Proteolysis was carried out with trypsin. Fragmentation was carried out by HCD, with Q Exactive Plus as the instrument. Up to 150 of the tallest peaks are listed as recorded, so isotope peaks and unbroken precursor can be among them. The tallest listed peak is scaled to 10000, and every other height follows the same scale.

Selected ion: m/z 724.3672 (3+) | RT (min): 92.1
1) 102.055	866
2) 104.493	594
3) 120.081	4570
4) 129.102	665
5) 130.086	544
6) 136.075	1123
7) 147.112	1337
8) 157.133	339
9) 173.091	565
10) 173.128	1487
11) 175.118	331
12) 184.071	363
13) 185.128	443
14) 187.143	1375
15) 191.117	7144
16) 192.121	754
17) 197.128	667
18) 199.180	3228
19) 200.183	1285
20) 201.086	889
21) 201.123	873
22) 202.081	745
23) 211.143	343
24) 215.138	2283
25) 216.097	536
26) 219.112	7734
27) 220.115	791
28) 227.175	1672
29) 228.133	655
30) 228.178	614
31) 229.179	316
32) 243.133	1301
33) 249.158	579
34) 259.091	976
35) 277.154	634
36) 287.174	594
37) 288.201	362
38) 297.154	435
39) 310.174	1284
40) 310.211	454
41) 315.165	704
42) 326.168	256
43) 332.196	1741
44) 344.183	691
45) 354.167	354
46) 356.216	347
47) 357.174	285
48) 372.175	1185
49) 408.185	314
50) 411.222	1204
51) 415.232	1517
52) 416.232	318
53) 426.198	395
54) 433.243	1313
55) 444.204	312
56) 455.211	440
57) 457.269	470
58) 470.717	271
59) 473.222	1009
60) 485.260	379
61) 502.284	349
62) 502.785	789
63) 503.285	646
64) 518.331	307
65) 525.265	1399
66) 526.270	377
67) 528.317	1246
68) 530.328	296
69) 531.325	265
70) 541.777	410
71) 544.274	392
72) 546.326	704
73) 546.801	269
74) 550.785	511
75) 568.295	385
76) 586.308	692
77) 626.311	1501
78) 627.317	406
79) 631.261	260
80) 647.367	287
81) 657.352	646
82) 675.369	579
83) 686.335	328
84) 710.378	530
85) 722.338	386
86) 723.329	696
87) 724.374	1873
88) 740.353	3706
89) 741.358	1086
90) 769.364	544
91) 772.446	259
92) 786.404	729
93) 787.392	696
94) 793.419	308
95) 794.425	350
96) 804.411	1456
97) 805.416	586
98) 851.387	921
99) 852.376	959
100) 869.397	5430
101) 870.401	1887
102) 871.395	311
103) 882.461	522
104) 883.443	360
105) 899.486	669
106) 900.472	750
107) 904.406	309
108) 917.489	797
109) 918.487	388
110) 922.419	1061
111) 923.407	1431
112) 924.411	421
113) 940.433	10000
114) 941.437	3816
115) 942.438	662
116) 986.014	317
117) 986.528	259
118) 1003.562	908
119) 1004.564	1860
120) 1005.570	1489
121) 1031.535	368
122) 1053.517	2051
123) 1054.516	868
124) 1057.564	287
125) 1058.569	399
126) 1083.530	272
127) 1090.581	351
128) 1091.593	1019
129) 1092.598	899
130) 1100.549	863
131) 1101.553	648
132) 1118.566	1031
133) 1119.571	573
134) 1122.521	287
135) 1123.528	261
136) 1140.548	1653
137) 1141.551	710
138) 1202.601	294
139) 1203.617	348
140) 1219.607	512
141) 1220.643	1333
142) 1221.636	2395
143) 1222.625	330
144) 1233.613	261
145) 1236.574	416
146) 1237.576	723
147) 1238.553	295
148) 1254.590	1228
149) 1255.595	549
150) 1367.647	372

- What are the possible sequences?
  AFLTLEELNSLAENTNTYK (99%)

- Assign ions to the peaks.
  102.055 immonium E, 120.081 immonium F, 129.102 y1-H2O+, 130.086 y1-NH3+, 136.075 immonium Y, 147.112 y1+, 157.133 int LA-CO, 173.091 int AE-CO, 173.128 int SL-CO, 184.071 int NS-H2O, 185.128 int LA, 187.143 int LT-CO, 191.117 a2+, 192.121 a2+ isotope, 197.128 int LT-H2O, 201.086 int AE, 201.123 int SL, 202.081 int NS, 215.138 int LT, 216.097 int NT, 219.112 b2+, 220.115 b2+ isotope, 228.133 int LN, 243.133 int LE, 259.091 int EE, 297.154 int LNS-H2O, 310.174 y2+, 315.165 int LNS, 326.168 int TLE-H2O, 332.196 b3+, 344.183 int TLE, 354.167 int LEE-H2O, 357.174 int ELN, 372.175 int LEE, 411.222 y3+, 415.232 b4-H2O+, 416.232 b4-H2O+ isotope, 426.198 y7-H2O++, 433.243 b4+, 444.204 int ELNS, 470.717 y8++, 473.222 int TLEE, 485.260 int LEEL, 518.331 a5+, 525.265 y4+, 526.270 y4+ isotope, 528.317 b5-H2O+, 546.326 b5+, 626.311 y5+, 627.317 y5+ isotope, 657.352 b6-H2O+, 675.369 b6+, 722.338 y6-H2O+, 740.353 y6+, 741.358 y6+ isotope, 786.404 b7-H2O+, 804.411 b7+, 805.416 b7+ isotope, 851.387 y7-H2O+, 852.376 y7-NH3+, 869.397 y7+, 870.401 y7+ isotope, 899.486 b8-H2O+, 917.489 b8+, 918.487 b8+ isotope, 922.419 y8-H2O+, 923.407 y8-NH3+, 924.411 y8-NH3+ isotope, 940.433 y8+, 941.437 y8+ isotope, 942.438 y8+ 2nd isotope, 1031.535 b9+, 1053.517 y9+, 1054.516 y9+ isotope, 1100.549 b10-H2O+, 1101.553 b10-H2O+ isotope, 1118.566 b10+, 1119.571 b10+ isotope, 1140.548 y10+, 1141.551 y10+ isotope, 1236.574 y11-H2O+, 1254.590 y11+, 1255.595 y11+ isotope

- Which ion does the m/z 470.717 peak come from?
  m/z 470.717 = y8++; the last 8 residues (AENTNTYK), charge 2+.

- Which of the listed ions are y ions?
  y1, y2, y3, y4, y5, y6, y7, y8, y9, y10 and y11.